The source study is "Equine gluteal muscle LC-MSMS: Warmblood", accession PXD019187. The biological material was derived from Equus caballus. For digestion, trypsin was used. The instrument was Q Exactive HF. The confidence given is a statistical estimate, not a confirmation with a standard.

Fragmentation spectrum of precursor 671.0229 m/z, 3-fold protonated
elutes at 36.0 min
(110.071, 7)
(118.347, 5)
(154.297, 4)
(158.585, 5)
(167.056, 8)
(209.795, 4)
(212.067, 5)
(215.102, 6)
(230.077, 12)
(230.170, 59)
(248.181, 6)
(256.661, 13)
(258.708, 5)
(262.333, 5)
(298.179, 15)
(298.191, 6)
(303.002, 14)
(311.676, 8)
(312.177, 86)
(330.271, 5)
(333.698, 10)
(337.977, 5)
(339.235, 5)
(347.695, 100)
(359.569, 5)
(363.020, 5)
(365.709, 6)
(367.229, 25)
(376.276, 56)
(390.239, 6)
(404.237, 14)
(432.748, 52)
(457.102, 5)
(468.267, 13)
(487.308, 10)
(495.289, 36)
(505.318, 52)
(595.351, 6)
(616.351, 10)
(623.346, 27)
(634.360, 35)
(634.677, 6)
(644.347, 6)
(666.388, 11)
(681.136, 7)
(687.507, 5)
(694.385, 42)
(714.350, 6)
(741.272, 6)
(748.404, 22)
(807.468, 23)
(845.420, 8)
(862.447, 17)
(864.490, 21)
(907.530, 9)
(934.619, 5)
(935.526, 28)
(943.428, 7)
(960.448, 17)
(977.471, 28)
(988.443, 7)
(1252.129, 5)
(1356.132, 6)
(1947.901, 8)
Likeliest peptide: [TMT6plex]-HQQALGAVDNNEEK[TMT6plex] (confidence 99%)
Precursor mass error: -3.3 ppm; Matched intensity: 79%; Bonds covered: 13 of 13; Measured neutral mass: 2010.047 Da
Assignments:
  110.071 Imm-H
  215.102 internal VD
  230.077 internal DN
  230.170 intact tag
  312.177 b3++
  339.235 a1
  347.695 b4++
  367.229 b1
  376.276 y1
  404.237 b5++
  432.748 b6++
  468.267 b7++
  487.308 y2-H2O
  495.289 b2
  505.318 y2
  595.351 a3
  616.351 y3-H2O
  623.346 b3
  634.360 y3
  666.388 a4
  694.385 b4
  748.404 y4
  807.468 b5
  845.420 y5-NH3
  862.447 y5
  864.490 b6
  907.530 a7
  935.526 b7
  960.448 y6-NH3
  977.471 y6